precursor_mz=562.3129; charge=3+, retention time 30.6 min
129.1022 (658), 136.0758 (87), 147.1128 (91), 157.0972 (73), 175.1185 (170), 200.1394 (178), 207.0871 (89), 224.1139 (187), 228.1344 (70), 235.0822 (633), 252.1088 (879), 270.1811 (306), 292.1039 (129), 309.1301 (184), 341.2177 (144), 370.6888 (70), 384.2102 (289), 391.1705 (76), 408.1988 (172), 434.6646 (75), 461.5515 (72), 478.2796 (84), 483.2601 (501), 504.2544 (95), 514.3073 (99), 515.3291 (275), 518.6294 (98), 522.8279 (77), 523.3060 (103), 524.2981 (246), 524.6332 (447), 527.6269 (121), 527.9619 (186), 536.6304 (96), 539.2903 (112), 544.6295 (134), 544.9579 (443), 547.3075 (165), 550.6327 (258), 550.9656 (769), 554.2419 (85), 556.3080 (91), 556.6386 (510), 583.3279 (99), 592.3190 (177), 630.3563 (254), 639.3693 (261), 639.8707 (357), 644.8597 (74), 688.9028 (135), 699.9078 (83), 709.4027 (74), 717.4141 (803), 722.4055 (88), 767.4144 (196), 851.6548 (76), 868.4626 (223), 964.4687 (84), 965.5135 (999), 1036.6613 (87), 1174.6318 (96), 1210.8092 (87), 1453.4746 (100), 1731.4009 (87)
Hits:
- NHGVLAKPTHDNIIR (very high, 99%)
Modifications: none
Elemental formula: C73H121N25O21
Monoisotopic mass: 1683.9169 Da
Error: -0.0 ppm
Explained intensity: 70%
Bond coverage: 11 of 14
Precursor neutral mass: 1683.917 Da
Fragment ions:
y1 +R	175.1185
y4 +NII	515.3291
y5 +D	630.3563
y6 +H	767.4144
y6 2+	384.2102
y7 +T	868.4626
y8 +P	965.5135
y8 2+	483.2601
y9 2+ +K	547.3075
y11 2+ +LA	639.3693
y12 2+ +V	688.9028
y13 2+ +G	717.4141
y14 3+ +H	524.2981
b2 +NH	252.1088
b3 +G	309.1301
b4 +V	408.1988
b6 +LA	592.3190
b2-NH3	235.0822
b3-NH3	292.1039
b4-NH3	391.1705
b5-NH3	504.2544
a2	224.1139
prec-H2O 3+	556.3080
prec-NH3 3+	556.6386
int(GV-CO)	129.1022
int(GV)	157.0972
int(AK)	200.1394
int(NI)	228.1344
int(GVL)	270.1811
int(NII)	341.2177
y14 3+ isotope	524.6332
y11 2+ isotope	639.8707

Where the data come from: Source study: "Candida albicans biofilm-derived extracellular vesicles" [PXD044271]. Organism of origin: Candida albicans. Sample conditions: strain: SC5314; material: biofilm-derived extracellular vesicles; medium: RPMI 1640 with HEPES; time: 48 h biofilm growth. Cleaved with trypsin. MS/MS acquired on Q Exactive HF.